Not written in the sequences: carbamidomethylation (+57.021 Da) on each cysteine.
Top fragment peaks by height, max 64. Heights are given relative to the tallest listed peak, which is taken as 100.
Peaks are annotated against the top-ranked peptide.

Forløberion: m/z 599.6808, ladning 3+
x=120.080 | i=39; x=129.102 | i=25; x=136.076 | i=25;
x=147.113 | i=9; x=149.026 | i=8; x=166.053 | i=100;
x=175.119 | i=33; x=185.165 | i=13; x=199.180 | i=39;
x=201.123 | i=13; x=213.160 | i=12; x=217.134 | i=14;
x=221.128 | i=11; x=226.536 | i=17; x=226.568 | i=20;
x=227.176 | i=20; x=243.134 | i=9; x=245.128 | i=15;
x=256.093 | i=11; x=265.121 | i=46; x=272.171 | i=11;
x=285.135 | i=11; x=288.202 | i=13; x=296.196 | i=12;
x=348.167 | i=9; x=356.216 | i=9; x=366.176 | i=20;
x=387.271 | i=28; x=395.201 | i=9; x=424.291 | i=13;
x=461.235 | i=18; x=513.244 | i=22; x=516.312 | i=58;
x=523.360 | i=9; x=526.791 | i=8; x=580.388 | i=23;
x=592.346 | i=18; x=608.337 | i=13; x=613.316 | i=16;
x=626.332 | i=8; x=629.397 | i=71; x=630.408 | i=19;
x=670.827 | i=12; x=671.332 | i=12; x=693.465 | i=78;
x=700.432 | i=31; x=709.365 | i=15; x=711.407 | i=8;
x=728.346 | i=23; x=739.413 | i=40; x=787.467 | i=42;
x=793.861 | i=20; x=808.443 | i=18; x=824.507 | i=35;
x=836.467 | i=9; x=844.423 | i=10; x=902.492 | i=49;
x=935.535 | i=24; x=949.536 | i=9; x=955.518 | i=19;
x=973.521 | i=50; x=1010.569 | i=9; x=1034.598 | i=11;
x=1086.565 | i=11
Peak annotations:
175.119	y1
288.202	y2
296.196	internal PVV
387.271	y3
424.291	b4
516.312	y4
523.360	b5
629.397	y5
693.465	b7
700.432	y6
787.467	y7
824.507	b8
902.492	y8
955.518	y9-H2O
973.521	y9
1010.569	b10
1086.565	y10-H2O
Matches:
- KPVVVGLMADSALEVIR, probability 0.99
Mods: none
Monoisotopic mass: 1796.0230 Da
Error: -1.3 ppm
Cleavages seen: 12 of 16
Protein: tetrahydrofolate synthase (Ferpe_0757, H9UBI2)
Organism: Fervidobacterium pennivorans
Observed mass: 1796.021 Da

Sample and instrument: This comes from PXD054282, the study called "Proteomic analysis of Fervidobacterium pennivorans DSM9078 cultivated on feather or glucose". Species of origin: Fervidobacterium pennivorans DSM 9078. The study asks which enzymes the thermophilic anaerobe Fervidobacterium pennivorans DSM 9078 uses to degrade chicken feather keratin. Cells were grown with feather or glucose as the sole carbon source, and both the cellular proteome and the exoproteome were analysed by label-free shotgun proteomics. Recorded for this sample: strain: DSM 9078; genome: CP003260. Enzyme: trypsin. Spectrometer: Orbitrap Exploris 480.